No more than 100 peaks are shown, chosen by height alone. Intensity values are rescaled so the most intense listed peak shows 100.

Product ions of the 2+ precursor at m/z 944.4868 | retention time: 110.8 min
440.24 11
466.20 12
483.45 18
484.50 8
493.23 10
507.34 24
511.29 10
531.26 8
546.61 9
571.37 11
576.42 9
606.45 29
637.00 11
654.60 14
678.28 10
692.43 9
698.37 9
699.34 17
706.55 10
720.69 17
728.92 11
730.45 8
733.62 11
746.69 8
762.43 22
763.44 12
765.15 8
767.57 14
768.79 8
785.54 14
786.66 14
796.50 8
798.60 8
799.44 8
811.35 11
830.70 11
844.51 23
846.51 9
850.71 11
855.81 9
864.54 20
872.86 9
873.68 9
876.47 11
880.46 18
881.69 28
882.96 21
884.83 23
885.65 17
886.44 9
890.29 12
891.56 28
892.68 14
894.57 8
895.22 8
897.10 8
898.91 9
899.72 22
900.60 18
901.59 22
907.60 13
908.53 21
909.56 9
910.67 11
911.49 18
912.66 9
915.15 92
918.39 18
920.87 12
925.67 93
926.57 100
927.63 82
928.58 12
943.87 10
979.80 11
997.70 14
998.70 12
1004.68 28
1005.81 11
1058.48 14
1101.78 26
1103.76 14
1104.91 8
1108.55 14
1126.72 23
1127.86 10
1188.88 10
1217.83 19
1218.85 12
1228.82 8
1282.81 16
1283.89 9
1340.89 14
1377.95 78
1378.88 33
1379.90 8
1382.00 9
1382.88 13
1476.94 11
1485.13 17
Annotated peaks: 507.34 y5 | 606.45 y6 +V | 762.43 y8 +GV | 891.56 y9 +E | 1004.68 y10 +L | 1103.76 y11 +V | 1217.83 y13 +GG | 1377.95 y14 +C(cam) | 1476.94 y15 +V | 511.29 b6 | 785.54 b9 +C(cam)GG | 997.70 b11 +VL | 1126.72 b12 +E | 1282.81 b14 +GV | 767.57 b9-H2O | 483.45 a6 | 763.44 y8 iso1 | 892.68 y9 iso1 | 1005.81 y10 iso1 | 1104.91 y11 iso1 | 1127.86 b12 iso1 | 1218.85 y13 iso1 | 1283.89 b14 iso1 | 1378.88 y14 iso1
Peptide call: SGGPLVC(cam)GGVLEGVVTSGSR
Confidence in the match: very strong
PTMs: carbamidomethylation on C7
Theoretical neutral mass: 1886.9520 Da
Matched intensity: 27%
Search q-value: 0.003
Species: Homo sapiens
Specificity: one end was not made by the enzyme
Order not fixed by the main ion series: S1-L5, G13-V14, T16-R20

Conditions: Species sampled: Homo sapiens. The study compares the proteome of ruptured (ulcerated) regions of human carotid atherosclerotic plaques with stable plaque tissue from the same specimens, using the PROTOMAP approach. Conditions of this sample: material: carotid atherosclerotic plaque tissue; clinical group: carotid atherosclerosis; method: SDS-PAGE in-gel tryptic digest, label-free LC-MS/MS; fraction: gel band 19. Digested with trypsin. MS/MS fragmentation: CID. MS2 resolution: low (0.5 m/z tolerance).